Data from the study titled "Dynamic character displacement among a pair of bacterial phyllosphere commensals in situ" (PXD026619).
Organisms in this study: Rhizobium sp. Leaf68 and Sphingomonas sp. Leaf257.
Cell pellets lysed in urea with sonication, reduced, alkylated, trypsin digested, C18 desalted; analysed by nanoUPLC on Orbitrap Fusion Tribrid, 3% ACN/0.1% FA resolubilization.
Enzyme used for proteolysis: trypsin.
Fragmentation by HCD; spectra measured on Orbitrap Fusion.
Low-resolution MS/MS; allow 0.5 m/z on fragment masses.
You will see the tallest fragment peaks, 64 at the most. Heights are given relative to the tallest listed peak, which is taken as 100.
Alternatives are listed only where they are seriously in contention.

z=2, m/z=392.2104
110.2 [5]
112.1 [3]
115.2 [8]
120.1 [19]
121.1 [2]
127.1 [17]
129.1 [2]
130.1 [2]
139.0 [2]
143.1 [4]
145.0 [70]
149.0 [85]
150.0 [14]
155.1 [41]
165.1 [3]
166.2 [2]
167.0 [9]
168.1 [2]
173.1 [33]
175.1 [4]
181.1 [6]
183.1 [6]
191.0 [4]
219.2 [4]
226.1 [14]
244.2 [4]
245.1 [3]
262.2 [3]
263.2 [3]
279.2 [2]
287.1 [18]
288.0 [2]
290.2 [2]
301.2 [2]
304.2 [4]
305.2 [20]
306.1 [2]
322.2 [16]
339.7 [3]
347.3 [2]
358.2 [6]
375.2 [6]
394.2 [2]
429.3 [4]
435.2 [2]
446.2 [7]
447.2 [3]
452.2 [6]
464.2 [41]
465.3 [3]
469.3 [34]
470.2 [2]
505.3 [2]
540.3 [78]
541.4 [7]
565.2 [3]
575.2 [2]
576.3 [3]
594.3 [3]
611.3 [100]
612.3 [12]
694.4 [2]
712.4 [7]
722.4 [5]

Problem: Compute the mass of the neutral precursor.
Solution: Computed: 782.406 Da. Method: (m/z − 1.00728) × 2.

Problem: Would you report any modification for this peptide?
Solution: No, there is none to report.

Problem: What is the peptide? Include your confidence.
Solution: ATAAFRF
Confidence: high, 99%
Lower-ranked matches: none in contention

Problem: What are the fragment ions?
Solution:
120.1	immonium F
145.0	a2+
155.1	b2-H2O+
173.1	b2+
226.1	b3-H2O+
244.2	b3+
287.1	a4+
304.2	y2-H2O+
305.2	y2-NH3+
322.2	y2+
452.2	y3-NH3+
469.3	y3+
470.2	y3+ M+1
540.3	y4+
541.4	y4+ M+1
594.3	y5-NH3+
611.3	y5+
612.3	y5+ M+1
694.4	y6-H2O+
712.4	y6+

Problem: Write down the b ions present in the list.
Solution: b2 and b3.

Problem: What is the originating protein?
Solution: Porin family protein (HKX05_04670, A0A7Y7URI3, Sphingomonas sanguinis), residues 280 to 286; the same sequence is also encoded elsewhere (other genes: 4).